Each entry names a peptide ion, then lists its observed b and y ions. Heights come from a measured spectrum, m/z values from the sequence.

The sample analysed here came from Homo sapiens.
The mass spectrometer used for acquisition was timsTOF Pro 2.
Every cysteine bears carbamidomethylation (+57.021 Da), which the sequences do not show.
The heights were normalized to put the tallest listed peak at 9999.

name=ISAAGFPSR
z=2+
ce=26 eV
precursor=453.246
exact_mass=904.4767
Mass, Int., Annotation
272.16, 1103, b3
343.20, 1839, b4
359.20, 3357, y3
400.22, 1127, b5
506.27, 1885, y4
563.29, 7011, y5
634.33, 4804, y6
705.37, 9999, y7
792.40, 7587, y8

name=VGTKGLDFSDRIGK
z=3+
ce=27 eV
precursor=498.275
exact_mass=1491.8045
Mass, Int., Annotation
237.16, 1422, y4(2+)
338.19, 2186, y6(2+)
386.24, 679, b4
411.73, 3164, y7(2+)
469.24, 1465, y8(2+)
473.32, 849, y4
525.78, 1592, y9(2+)
554.29, 3779, y10(2+)
556.35, 998, b6
588.35, 1953, y5
588.80, 913, b11(2+)
618.34, 2229, y11(2+)
645.35, 1210, b12(2+)
668.86, 1550, y12(2+)
671.37, 573, b7
675.38, 2866, y6
697.38, 9999, y13(2+)
818.44, 1210, b8
822.45, 679, y7
937.47, 913, y8
1020.50, 637, b10
1050.56, 934, y9
1107.58, 1507, y10
1235.67, 212, y11

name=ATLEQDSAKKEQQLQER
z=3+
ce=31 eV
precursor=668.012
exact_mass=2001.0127
Mass, Int., Annotation
286.18, 1400, b3
415.22, 7001, b4
432.22, 1050, y3
529.78, 3200, y8(2+)
543.28, 2749, b5
545.30, 2450, y4
593.83, 2250, y9(2+)
658.30, 2500, b6
665.34, 4399, b12(2+)
672.87, 5000, y11(2+)
673.36, 2099, y5
729.37, 3349, b13(2+)
730.38, 9799, y12(2+)
745.34, 1600, b7
785.91, 2949, b14(2+)
794.41, 9999, y13(2+)
801.42, 500, y6
849.94, 4951, b15(2+)
858.93, 5400, y14(2+)
914.46, 3401, b16(2+)
915.47, 4599, y15(2+)
930.46, 4050, y7
944.47, 500, b9
966.00, 1250, y16(2+)
1058.56, 2350, y8

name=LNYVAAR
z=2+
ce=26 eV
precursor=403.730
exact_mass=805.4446
Mass, Int., Annotation
228.13, 1478, b2
246.16, 2484, y2
317.19, 5624, y3
391.20, 1745, b3
416.26, 5624, y4
579.32, 9999, y5
693.37, 5483, y6

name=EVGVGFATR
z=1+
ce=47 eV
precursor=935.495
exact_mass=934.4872
Mass, Int., Annotation
286.14, 5795, b3
385.21, 8114, b4
551.29, 9276, y5
589.30, 7099, b6
650.36, 7680, y6
660.34, 9276, b7
707.38, 6230, y7
761.38, 6523, b8
806.45, 9999, y8

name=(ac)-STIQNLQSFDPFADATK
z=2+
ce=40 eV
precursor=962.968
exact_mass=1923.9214
Mass, Int., Annotation
319.20, 3591, y3
344.18, 4758, b3
434.22, 4804, y4
472.24, 3059, b4
505.26, 1213, y5
586.28, 8832, b5
699.37, 9999, b6
749.38, 3154, y7
827.43, 4126, b7
864.41, 6166, y8
914.46, 3154, b8
1011.48, 2622, y9
1061.53, 1068, b9
1098.51, 2717, y10
1176.55, 1456, b10
1226.57, 4758, y11
1339.65, 2087, y12
1453.70, 1650, y13
1581.75, 2038, y14

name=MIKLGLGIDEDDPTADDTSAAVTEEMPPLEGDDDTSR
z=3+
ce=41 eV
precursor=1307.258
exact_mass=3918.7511
Mass, Int., Annotation
601.27, 9999, y11(2+)
765.30, 6323, y7
894.34, 6552, y8
1104.48, 5629, y10
1201.53, 1265, y11
1230.08, 6205, b24(2+)
1294.60, 5400, b25(2+)
1300.65, 6782, b12
1310.56, 6205, y25(2+)
1332.57, 6205, y12
1360.12, 8046, b26(2+)
1461.62, 2873, y13

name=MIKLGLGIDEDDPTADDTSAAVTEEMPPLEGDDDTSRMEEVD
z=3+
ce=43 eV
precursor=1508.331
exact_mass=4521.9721
Mass, Int., Annotation
486.31, 9091, b4
656.42, 1688, b6
713.44, 4416, b7
865.37, 2727, y7
902.88, 3506, y16(2+)
1065.50, 9999, b21(2+)
1115.03, 9481, b22(2+)
1147.97, 3117, y20(2+)
1233.02, 6752, y22(2+)
1294.60, 8568, b25(2+)
1300.65, 4804, b12
1360.12, 5454, b26(2+)
1368.52, 1428, y12

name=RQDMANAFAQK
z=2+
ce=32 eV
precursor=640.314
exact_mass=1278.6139
Mass, Int., Annotation
275.17, 8197, y2
346.21, 6147, y3
400.19, 901, b3
602.27, 5981, b5
678.36, 820, y6
716.31, 9999, b6
749.39, 1639, y7
787.35, 4343, b7
880.43, 4672, y8
934.42, 2458, b8
1005.46, 6064, b9
1133.52, 4262, b10

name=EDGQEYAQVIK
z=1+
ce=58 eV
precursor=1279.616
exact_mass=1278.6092
Mass, Int., Annotation
359.27, 2917, y3
430.16, 7084, b4
558.36, 9999, y5
722.26, 4721, b6
793.30, 6943, b7
921.36, 6664, b8
1020.43, 6386, b9
1035.55, 5693, y9
1133.51, 3889, b10